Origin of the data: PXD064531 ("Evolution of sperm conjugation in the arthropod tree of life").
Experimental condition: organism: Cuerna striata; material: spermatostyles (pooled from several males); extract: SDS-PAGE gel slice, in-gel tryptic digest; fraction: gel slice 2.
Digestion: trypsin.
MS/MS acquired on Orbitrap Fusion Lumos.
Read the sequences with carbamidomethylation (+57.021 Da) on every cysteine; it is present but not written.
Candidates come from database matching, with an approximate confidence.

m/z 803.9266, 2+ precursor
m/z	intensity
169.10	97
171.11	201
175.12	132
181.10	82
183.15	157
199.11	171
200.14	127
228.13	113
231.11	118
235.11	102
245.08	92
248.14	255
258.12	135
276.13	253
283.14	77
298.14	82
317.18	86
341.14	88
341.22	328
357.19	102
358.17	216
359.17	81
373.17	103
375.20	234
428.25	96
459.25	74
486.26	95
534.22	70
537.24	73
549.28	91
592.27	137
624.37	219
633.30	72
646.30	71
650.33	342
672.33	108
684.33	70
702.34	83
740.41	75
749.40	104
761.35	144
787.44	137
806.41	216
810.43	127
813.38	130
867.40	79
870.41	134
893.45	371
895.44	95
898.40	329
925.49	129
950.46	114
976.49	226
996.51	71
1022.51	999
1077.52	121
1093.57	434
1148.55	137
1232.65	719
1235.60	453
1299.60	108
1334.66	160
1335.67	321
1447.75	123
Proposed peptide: QFVPIPDQFTLSSK
Conf.: probable
Runners-up: none in contention
Modified residues: none; Elemental formula: C75H115N17O22; Monoisotopic mass: 1605.8403 Da; Precursor mass error: -1.0 ppm; Intensity explained: 26%; Cleavages seen: 4 of 13; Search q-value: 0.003; From protein: Ig-like domain-containing protein (g.32314, A0A1B6GGP6); Location: 109-122; Observed mass: 1605.839 Da; Order taken from the database: Q1-F2, P4-I5, P6-D7, Q8-K14
Annotated peaks: a2 248.14; b2-H2O 258.12; b2 276.13; int PDQ 341.14; b3-H2O 357.19; b3 375.20; y7 810.43; y9 1022.51; y11 1232.65